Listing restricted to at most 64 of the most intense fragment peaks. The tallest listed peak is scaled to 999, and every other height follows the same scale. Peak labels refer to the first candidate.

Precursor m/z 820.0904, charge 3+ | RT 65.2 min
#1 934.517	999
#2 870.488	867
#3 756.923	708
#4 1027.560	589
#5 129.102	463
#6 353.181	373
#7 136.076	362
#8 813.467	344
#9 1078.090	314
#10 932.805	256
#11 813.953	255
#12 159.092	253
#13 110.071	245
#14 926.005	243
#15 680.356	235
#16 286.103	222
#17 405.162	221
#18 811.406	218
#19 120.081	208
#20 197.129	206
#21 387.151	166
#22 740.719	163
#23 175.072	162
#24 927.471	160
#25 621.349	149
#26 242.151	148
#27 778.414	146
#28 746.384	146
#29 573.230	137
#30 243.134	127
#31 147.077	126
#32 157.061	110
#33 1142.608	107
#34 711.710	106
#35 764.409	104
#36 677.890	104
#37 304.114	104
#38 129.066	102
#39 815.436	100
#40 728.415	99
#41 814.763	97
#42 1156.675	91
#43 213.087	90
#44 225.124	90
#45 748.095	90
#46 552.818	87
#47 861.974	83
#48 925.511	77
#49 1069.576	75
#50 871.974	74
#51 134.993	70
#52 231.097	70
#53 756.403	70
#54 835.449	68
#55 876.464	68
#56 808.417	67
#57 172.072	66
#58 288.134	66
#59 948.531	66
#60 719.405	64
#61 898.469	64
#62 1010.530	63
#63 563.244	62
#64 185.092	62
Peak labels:
764.409 → y7
835.449 → y8 +A
948.531 → y9 +L
552.818 → y10++ +R
621.349 → y11++ +H
677.890 → y12++ +L
728.415 → y13++ +T
756.923 → y14++ +G
813.467 → y15++ +L
870.488 → y16++ +N
934.517 → y17++ +Q
1027.560 → y18++ +W
1078.090 → y19++ +T
1142.608 → y20++ +E
175.072 → b2 +SS
304.114 → b3 +E
405.162 → b4 +T
719.405 → y13-H2O++
861.974 → y16-NH3++
925.511 → y17-H2O++
926.005 → y17-NH3++
1069.576 → y19-NH3++
157.061 → b2-H2O
286.103 → b3-H2O
387.151 → b4-H2O
573.230 → b5-H2O
147.077 → a2
129.066 → internal AG
213.087 → internal ET-H2O
231.097 → internal ET
288.134 → internal TW
110.071 → Imm-H
136.076 → Imm-Y
159.092 → Imm-W
Peptide candidates:
- SSETWQNLGTLHRLAQAGYRAV, probability 99%
Modified residues: none | Calculated mass: 2457.2513 Da | Explained intensity: 64% | Cleavages seen: 14 of 21 | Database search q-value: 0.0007 | Protein match: Putative protein-lysine deacylase ABHD14B (ABHD14B, Q96IU4) | Protein positions: 44-65

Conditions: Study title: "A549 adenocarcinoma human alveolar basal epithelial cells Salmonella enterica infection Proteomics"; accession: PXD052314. The study covers Escherichia coli and Homo sapiens. Experimental condition: strain: A549; material: cells. No protease digestion was performed before the peptides were measured. The mass spectrometer used was Orbitrap Exploris 480, with HCD as the fragmentation method.